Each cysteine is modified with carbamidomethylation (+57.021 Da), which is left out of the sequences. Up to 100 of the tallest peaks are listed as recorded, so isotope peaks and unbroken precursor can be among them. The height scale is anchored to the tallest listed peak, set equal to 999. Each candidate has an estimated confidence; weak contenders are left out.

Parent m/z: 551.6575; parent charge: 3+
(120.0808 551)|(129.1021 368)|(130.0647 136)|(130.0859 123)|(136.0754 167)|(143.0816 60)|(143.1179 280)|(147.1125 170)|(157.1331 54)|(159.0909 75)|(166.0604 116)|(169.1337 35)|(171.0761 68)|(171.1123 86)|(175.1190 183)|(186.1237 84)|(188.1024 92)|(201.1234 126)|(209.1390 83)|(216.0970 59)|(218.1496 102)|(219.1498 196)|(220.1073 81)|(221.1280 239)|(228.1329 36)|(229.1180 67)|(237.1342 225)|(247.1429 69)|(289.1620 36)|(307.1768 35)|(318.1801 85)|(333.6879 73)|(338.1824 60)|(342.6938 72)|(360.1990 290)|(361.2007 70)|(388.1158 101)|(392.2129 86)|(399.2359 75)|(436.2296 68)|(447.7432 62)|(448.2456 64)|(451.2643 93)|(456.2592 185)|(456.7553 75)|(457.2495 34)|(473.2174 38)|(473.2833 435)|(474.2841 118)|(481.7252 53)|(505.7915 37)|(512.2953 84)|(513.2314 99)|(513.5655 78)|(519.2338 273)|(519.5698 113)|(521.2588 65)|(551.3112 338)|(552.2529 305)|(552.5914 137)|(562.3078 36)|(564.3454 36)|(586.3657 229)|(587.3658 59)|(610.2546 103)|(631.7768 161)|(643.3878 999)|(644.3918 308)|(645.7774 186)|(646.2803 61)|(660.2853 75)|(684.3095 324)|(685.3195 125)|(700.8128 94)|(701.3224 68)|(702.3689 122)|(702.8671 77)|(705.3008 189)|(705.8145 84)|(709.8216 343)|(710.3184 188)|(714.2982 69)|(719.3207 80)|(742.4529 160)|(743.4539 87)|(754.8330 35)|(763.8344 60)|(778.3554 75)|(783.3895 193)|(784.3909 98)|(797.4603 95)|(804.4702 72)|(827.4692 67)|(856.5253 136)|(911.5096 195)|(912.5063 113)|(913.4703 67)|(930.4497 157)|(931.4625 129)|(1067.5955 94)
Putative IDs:
1. KFVHTALNVGLLANR 99%
Mods: none
Calculated monoisotopic mass: 1651.9522 Da
Intensity explained: 35%
Bonds covered: 11 of 14
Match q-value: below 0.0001
What each peak is:
  120.0808 F immonium
  175.1190 y1
  289.1620 y2
  307.1768 b5(2+)
  333.6879 b6-H2O(2+)
  338.1824 internal VHT
  342.6938 b6(2+)
  360.1990 y3
  361.2007 y3 iso1
  399.2359 b7(2+)
  447.7432 b8-NH3(2+)
  448.2456 b8-NH3(2+) iso1
  456.2592 b8(2+)
  473.2833 y4
  474.2841 y4 iso1
  505.7915 b9(2+)
  512.2953 b4
  586.3657 y5
  587.3658 y5 iso1
  643.3878 y6
  644.3918 y6 iso1
  742.4529 y7
  743.4539 y7 iso1
  797.4603 b7
  911.5096 b8
  912.5063 b8 iso1
  1067.5955 b10
Another precursor seems to contribute: GIFVYETGSK (2+), giving y1 147.1125, b2 171.1123, b3 318.1801, y4 392.2129, y5 521.2588, y7 783.3895, y8 930.4497

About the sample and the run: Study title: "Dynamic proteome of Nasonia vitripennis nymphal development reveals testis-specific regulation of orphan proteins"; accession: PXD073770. The origin of the sample is Nasonia vitripennis. For digestion, trypsin was used. Acquisition instrument: Q Exactive HF.